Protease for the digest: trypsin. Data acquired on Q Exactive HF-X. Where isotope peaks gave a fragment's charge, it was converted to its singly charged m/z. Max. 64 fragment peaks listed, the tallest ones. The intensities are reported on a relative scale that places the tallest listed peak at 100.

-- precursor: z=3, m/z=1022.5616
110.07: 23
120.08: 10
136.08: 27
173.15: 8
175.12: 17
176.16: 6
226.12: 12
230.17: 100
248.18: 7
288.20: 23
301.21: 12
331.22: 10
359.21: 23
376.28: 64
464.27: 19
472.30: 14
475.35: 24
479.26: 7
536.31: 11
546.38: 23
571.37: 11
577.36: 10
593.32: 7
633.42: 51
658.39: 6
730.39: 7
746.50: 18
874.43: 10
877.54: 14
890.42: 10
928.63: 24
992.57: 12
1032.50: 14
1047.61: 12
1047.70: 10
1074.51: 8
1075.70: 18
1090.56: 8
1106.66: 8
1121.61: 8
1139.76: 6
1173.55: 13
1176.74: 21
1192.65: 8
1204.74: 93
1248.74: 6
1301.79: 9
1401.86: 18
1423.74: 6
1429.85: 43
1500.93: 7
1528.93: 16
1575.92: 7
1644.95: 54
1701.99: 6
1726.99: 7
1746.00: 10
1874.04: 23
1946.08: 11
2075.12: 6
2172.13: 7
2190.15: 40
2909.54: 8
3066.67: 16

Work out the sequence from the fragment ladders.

Precursor m/z 1022.5616, charge 3+, neutral mass 3064.663 Da.

y ions in order from the C-terminus, measured from water plus a proton (19.018):
y1 376.28: +357.26 = K(+229.16)
y2 475.35: +99.07 = V
y3 546.38: +71.03 = A
y4 633.42: +87.04 = S
y5 746.50: +113.08 = L/I
y6 877.54: +131.04 = M
y7 992.57: +115.03 = D
y8 1121.61: +129.04 = E
y9 1192.65: +71.04 = A
Difference between MH+ and the last y ion: 1873.02 = a gap, left open

Series: b; read from: N-terminus; start: a proton (1.007):
b1 359.21: +358.20 = E with the terminal +229.16
b2 472.30: +113.09 = L/I
b3 571.37: +99.07 = V
b4 928.63: +357.26 = K(+229.16)
b5 1075.70: +147.07 = F
b6 1204.74: +129.04 = E
b7 1301.79: +97.05 = P
b8 1429.85: +128.06 = Q
b9 1528.93: +99.08 = V
b(n) 1874.04: +345.11 = a gap, left open

Sequence with mass gaps: [+229.1629]-ELVK[+229.1629]FEPQV[gap 345.11]AEDMLSAVK[+229.1629]. Each L may be isoleucine.

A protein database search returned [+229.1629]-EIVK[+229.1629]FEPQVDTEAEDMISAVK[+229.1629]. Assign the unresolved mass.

DTE weighs 345.117, for the gap of 345.11.
The whole peptide comes to 3064.661 Da, against 3064.663 measured.

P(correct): 0.99
Annotation: 376.28 y1, 475.35 y2, 546.38 y3, 633.42 y4, 746.50 y5, 877.54 y6, 992.57 y7, 1121.61 y8, 1192.65 y9, 359.21 b1, 472.30 b2, 571.37 b3, 928.63 b4, 1075.70 b5, 1204.74 b6, 1301.79 b7, 1429.85 b8, 1528.93 b9, 1874.04 b12, 1726.99 b11-H2O, 2172.13 b15-NH3, 331.22 a1, 1047.70 a5, 1176.74 a6, 1401.86 a8, 1500.93 a9, 226.12 int. PQ, 120.08 imm. F, 230.17 intact tag